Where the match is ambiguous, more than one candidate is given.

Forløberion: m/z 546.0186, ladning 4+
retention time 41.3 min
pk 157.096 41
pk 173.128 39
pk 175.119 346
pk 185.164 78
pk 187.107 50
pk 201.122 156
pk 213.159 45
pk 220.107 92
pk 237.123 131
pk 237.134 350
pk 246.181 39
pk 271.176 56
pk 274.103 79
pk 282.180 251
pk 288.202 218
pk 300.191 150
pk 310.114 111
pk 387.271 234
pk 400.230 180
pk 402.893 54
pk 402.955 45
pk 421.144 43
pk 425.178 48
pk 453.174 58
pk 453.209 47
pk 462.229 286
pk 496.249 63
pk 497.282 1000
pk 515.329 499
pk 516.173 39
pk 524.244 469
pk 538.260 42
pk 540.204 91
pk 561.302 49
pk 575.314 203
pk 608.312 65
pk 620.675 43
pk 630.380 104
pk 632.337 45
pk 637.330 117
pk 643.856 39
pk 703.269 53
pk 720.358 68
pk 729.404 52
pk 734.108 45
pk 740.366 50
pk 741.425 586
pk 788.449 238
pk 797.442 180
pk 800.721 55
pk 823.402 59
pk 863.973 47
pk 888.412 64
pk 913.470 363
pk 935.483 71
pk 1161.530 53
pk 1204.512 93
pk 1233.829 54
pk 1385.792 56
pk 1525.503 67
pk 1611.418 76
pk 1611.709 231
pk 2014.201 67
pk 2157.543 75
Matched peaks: 175.119 [y1] | 288.202 [y2] | 387.271 [y3] | 515.329 [y4] | 741.425 [y6] | 913.470 [y8] | 237.134 [b2] | 453.209 [b4] | 524.244 [b5] | 637.330 [b6] | 271.176 [y2-NH3] | 496.249 [a5] | 310.114 [internal HGD] | 425.178 [internal HSEA]
Possible identities: {"VHSEAITYTEHGDPEQVLR": "99%"}
Mods: none | Molecular formula: C94H145N27O33 | Calculated monoisotopic mass: 2180.0498 Da | Error: -2.1 ppm | Matched intensity: 40% | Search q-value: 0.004 | Measured neutral mass: 2180.045 Da | Termini: one end was not made by the enzyme

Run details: The sample was obtained from Schistosoma mansoni. The sample: material: esophageal fragment of adult worm; time: adult, 45 days after mouse infection. Protease: trypsin. Instrument used: Q Exactive HF.